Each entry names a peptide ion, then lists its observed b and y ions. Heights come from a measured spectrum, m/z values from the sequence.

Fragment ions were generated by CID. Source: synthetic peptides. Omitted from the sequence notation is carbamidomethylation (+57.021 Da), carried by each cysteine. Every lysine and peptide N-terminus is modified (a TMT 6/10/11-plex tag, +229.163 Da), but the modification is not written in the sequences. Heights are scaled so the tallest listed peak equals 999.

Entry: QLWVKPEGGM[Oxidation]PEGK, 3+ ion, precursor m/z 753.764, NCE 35
330.200   50 (y4++) | 358.229   180 (b1+)
376.276   30 (y1+) | 432.228   10 (y6++)
433.297   180 (y2+) | 471.313   180 (b2+)
557.363   999 (b5++) | 562.340   30 (y3+)
573.787   120 (y9++) | 605.889   20 (b6++)
657.392   230 (b3+) | 659.393   420 (y4+)
670.411   709 (b7++) | 698.921   120 (b8++)
727.432   180 (b9++) | 756.461   60 (b4+)
800.950   230 (b10++) | 801.950   240 (y11++)
806.428   40 (y5+) | 863.449   190 (y6+)
894.990   60 (y12++) | 913.997   120 (b12++)
920.471   180 (y7+) | 942.508   30 (b13++)
951.532   110 (y13++) | 1049.513   20 (y8+)
1113.719   80 (b5+) | 1146.566   170 (y9+)
1600.892   10 (b10+)

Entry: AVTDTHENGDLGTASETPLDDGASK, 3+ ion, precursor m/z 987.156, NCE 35
301.207   10 (b1+) | 376.276   240 (y1+)
400.276   40 (b2+) | 427.732   60 (b6++)
463.308   110 (y2+) | 492.253   30 (b7++)
516.282   60 (y8++) | 534.345   40 (y3+)
549.275   70 (b8++) | 566.806   50 (y9++)
577.786   20 (b9++) | 591.366   370 (y4+)
616.350   410 (b4+) | 635.299   420 (b10++)
674.843   30 (y11++) | 691.841   360 (b11++)
706.393   310 (y5+) | 710.362   40 (y12++)
717.398   70 (b5+) | 720.352   260 (b12++)
760.886   10 (y13++) | 770.876   150 (b13++)
789.396   30 (y14++) | 806.394   130 (b14++)
821.420   160 (y6+) | 845.938   50 (y15++)
849.910   160 (b15++) | 854.457   80 (b6+)
914.432   350 (b16++) | 931.963   40 (y17++)
934.504   220 (y7+) | 964.955   999 (b17++)
1013.482   50 (b18++) | 1031.557   869 (y8+)
1070.024   130 (b19++) | 1097.542   60 (b8+)
1122.035   30 (y20++) | 1127.537   220 (b20++)
1132.605   400 (y9+) | 1154.564   10 (b9+)
1172.559   370 (y21++) | 1185.051   390 (b21++)
1213.562   60 (b22++) | 1230.072   20 (y22++)
1249.080   200 (b23++) | 1261.647   50 (y10+)
1269.591   110 (b10+) | 1280.596   20 (y23++)
1292.596   40 (b24++) | 1330.130   40 (y24++)
1348.679   340 (y11+) | 1382.675   90 (b11+)
1419.716   170 (y12+) | 1439.696   30 (b12+)
1520.764   90 (y13+) | 1540.744   20 (b13+)
1577.786   80 (y14+) | 1611.781   20 (b14+)
1690.870   70 (y15+) | 1698.813   20 (b15+)
1805.897   20 (y16+) | 1827.856   20 (b16+)
1928.903   20 (b17+)

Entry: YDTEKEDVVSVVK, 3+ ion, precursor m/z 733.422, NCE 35
376.276   120 (y1+) | 393.234   20 (b1+)
475.344   190 (y2+) | 508.260   200 (b2+)
548.308   40 (b5++) | 574.413   70 (y3+)
609.308   20 (b3+) | 612.829   130 (b6++)
661.445   320 (y4+) | 670.343   999 (b7++)
719.877   300 (b8++) | 738.351   30 (b4+)
760.513   160 (y5+) | 769.411   220 (b9++)
795.479   30 (y10++) | 812.927   170 (b10++)
846.003   220 (y11++) | 859.581   400 (y6+)
862.461   110 (b11++) | 903.517   90 (y12++)
911.996   70 (b12++) | 974.608   50 (y7+)
1103.651   20 (y8+)

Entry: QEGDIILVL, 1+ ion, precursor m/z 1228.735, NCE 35
358.229   10 (b1+) | 487.271   40 (b2+)
544.293   10 (b3+) | 659.320   370 (b4+)
772.404   260 (b5+) | 885.488   500 (b6+)
998.572   719 (b7+) | 1097.640   999 (b8+)

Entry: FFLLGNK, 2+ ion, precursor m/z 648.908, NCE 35
330.716   20 (y4++) | 376.276   290 (y1+)
377.239   529 (b1+) | 490.319   170 (y2+)
524.307   609 (b2+) | 547.340   999 (y3+)
637.391   779 (b3+) | 660.424   609 (y4+)
750.475   689 (b4+) | 773.508   509 (y5+)
807.497   150 (b5+) | 920.577   659 (y6+)
921.540   350 (b6+)

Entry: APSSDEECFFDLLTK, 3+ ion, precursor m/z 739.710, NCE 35
301.207   114 (b1+) | 376.276   970 (y1+)
409.763   29 (y5++) | 477.323   999 (y2+)
572.324   285 (b4+) | 590.407   400 (y3+)
636.847   57 (y8++) | 687.351   86 (b5+)
701.368   171 (y9++) | 703.492   114 (y4+)
816.394   57 (b6+) | 818.518   57 (y5+)
866.919   29 (y12++) | 945.436   114 (b7+)
958.961   57 (y14++) | 1105.467   114 (b8+)
1252.535   86 (b9+) | 1399.604   29 (b10+)
1514.631   86 (b11+)

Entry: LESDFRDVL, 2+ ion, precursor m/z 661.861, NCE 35
343.254   40 (b1+) | 472.297   90 (b2+)
489.266   50 (b6++) | 490.738   10 (y8++)
502.298   10 (y4+) | 546.780   380 (b7++)
559.329   30 (b3+) | 596.314   100 (b8++)
649.367   919 (y5+) | 674.356   999 (b4+)
821.424   30 (b5+) | 851.426   50 (y7+)
980.468   50 (y8+)

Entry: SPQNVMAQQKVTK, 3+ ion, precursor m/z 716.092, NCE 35
317.202   150 (b1+) | 376.276   80 (y1+)
467.328   50 (y4++) | 477.323   140 (y2+)
531.358   50 (y5++) | 542.314   30 (b3+)
576.392   120 (y3+) | 595.387   90 (y6++)
630.906   130 (y7++) | 656.357   100 (b4+)
696.426   140 (y8++) | 745.960   40 (y9++)
755.425   90 (b5+) | 785.942   230 (b10++)
802.982   140 (y10++) | 835.477   170 (b11++)
867.011   40 (y11++) | 886.465   160 (b6+)
915.537   999 (y12++) | 933.650   70 (y4+)
957.503   50 (b7+) | 1061.708   30 (y5+)
1085.561   40 (b8+) | 1189.767   30 (y6+)
1213.620   20 (b9+) | 1260.804   40 (y7+)
1391.844   30 (y8+)

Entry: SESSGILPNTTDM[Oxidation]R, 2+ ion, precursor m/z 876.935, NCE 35
317.202   30 (b1+) | 322.154   250 (y2+)
446.245   140 (b2+) | 533.277   60 (b3+)
538.229   10 (y4+) | 620.309   60 (b4+)
639.277   10 (y5+) | 654.317   20 (y12++)
677.330   100 (b5+) | 753.320   20 (y6+)
790.414   410 (b6+) | 850.372   320 (y7+)
903.498   659 (b7+) | 963.456   150 (y8+)
1000.551   10 (b8+) | 1076.541   20 (y9+)
1114.594   50 (b9+) | 1133.562   40 (y10+)
1215.642   30 (b10+) | 1220.594   40 (y11+)
1307.626   160 (y12+) | 1316.690   30 (b11+)
1431.716   999 (b12+) | 1436.669   20 (y13+)
1578.752   30 (b13+)

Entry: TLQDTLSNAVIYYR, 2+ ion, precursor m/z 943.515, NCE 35
331.218   110 (b1+) | 338.182   30 (y2+)
444.302   140 (b2+) | 501.246   130 (y3+)
572.361   170 (b3+) | 614.330   140 (y4+)
687.387   929 (b4+) | 713.398   70 (y5+)
784.435   80 (y6+) | 788.435   140 (b5+)
898.478   90 (y7+) | 901.519   220 (b6+)
985.510   240 (y8+) | 988.551   70 (b7+)
1098.594   150 (y9+) | 1102.594   90 (b8+)
1173.631   160 (b9+) | 1199.642   999 (y10+)
1272.700   240 (b10+) | 1314.669   260 (y11+)
1385.784   240 (b11+) | 1442.727   240 (y12+)
1548.847   80 (b12+) | 1555.812   210 (y13+)
1711.910   80 (b13+)

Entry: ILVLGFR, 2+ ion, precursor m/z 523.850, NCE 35
175.119   240 (y1+) | 322.187   30 (y2+)
343.254   490 (b1+) | 379.209   120 (y3+)
456.338   420 (b2+) | 492.293   260 (y4+)
555.407   719 (b3+) | 591.361   290 (y5+)
668.491   669 (b4+) | 704.445   999 (y6+)
725.512   809 (b5+) | 872.581   400 (b6+)